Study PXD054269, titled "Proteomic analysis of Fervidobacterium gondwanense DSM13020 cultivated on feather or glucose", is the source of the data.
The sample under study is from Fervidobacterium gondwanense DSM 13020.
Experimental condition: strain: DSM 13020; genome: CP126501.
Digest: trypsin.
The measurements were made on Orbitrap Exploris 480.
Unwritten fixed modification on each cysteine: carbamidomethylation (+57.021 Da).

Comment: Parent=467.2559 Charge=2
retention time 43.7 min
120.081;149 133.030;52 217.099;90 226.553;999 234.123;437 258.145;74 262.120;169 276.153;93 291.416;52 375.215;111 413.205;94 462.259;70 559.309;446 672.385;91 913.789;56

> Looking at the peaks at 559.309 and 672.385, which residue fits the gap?
A gap of 113.076 fits leucine or isoleucine (L/I), residue mass 113.084.

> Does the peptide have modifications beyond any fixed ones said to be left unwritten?
No, nothing to report.

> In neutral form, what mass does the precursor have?
By the relation M = (m/z − 1.00728) × 2, M is 932.497 Da.

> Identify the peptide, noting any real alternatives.
1. NFIPSVEK: 99%

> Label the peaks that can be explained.
| m/z | ion |
|---|---|
| 559.309 | y5 |
| 234.123 | a2 |
| 262.120 | b2 |
| 120.081 | immonium F |
| 413.205 | int(PSVE) |
| 276.153 | y2 |
| 672.385 | y6 |
| 258.145 | y2-H2O |
| 462.259 | y4 |

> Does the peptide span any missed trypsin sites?
None present.

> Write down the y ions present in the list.
y2, y4, y5 and y6.

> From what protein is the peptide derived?
Elongation factor G (SAMN02745226_00200, A0A1M7RV98), residues 520 to 527.